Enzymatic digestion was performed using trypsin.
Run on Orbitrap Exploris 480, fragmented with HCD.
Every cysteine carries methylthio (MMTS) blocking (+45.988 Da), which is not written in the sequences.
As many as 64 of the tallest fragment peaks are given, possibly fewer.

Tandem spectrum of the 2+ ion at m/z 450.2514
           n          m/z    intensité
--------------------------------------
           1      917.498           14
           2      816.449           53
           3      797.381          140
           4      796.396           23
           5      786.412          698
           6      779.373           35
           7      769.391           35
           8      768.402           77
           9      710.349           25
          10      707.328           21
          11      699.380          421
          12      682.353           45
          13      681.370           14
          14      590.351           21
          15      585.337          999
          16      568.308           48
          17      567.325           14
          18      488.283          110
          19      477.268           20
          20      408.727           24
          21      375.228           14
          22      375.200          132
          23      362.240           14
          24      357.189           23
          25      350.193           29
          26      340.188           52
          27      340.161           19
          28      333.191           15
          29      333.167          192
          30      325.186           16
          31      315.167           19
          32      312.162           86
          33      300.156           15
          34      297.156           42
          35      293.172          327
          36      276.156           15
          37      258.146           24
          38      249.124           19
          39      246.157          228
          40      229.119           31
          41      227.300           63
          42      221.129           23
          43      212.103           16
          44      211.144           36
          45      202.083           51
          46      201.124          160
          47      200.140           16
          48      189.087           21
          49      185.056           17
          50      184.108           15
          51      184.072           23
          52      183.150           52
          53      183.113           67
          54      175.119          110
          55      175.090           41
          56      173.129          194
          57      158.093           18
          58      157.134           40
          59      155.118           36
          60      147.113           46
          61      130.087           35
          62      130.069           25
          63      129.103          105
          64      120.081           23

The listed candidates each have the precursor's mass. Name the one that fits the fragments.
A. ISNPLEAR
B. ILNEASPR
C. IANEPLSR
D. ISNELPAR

ISNPLEAR (A). Count of matched b and y ions: 11 for A, 2 for B, 3 for C and 9 for D.

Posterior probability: 99%
Fragment matches: 158.093 [y1-17]; 173.129 [a2]; 175.119 [y1]; 183.113 [b2-18]; 183.150 [int. PL-28]; 184.072 [int. SN-18]; 184.108 [int. NP-28]; 201.124 [b2]; 202.083 [int. SN]; 211.144 [int. PL]; 212.103 [int. NP]; 246.157 [y2]; 293.172 [y5^2+]; 297.156 [b3-18]; 315.167 [b3]; 325.186 [int. NPL]; 340.188 [int. PLE]; 350.193 [y6^2+]; 357.189 [y3-18]; 375.200 [y3]; 488.283 [y4]; 567.325 [y5-18]; 568.308 [y5-17]; 585.337 [y5]; 681.370 [y6-18]; 682.353 [y6-17]; 699.380 [y6]; 768.402 [y7-18]; 769.391 [y7-17]; 786.412 [y7]